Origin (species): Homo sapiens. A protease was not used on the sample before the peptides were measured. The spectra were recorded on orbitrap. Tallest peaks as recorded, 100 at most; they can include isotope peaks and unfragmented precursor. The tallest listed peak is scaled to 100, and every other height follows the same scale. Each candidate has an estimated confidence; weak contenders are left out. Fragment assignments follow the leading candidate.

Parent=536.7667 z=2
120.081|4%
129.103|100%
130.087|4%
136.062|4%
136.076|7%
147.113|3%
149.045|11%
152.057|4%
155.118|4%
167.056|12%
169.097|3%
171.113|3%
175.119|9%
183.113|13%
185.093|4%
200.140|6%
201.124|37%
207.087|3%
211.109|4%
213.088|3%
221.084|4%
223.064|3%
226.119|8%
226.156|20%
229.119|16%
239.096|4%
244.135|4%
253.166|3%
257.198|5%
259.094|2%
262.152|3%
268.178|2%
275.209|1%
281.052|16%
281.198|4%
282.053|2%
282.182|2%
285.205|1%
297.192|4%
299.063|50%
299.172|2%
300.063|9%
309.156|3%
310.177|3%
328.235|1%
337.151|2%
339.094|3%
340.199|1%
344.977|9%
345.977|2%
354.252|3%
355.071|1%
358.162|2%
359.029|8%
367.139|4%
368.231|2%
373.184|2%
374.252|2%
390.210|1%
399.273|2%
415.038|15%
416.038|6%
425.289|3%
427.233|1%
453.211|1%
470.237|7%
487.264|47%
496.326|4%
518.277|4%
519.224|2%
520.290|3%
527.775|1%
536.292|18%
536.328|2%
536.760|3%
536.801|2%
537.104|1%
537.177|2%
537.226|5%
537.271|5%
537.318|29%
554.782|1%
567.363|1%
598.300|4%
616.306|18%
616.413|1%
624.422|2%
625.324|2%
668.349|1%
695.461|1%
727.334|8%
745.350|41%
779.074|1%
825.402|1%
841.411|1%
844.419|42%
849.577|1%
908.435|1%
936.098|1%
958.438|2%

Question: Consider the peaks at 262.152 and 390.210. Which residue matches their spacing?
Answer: Difference 128.058, in line with glutamine (Q) (residue mass 128.059).

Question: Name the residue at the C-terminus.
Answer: Arginine, R.

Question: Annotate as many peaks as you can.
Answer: 175.119 y1, 262.152 y2, 390.210 y3, 487.264 y4, 244.135 y4^2, 616.306 y5, 745.350 y6, 844.419 y7, 229.119 b2, 470.237 y4-NH3, 598.300 y5-H2O, 727.334 y6-H2O, 211.109 b2-H2O, 310.177 b3-H2O, 201.124 a2, 358.162 int VEE

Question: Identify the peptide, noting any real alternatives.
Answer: EVVEEPQSR (near certain, 99%)

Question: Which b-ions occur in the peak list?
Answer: b2.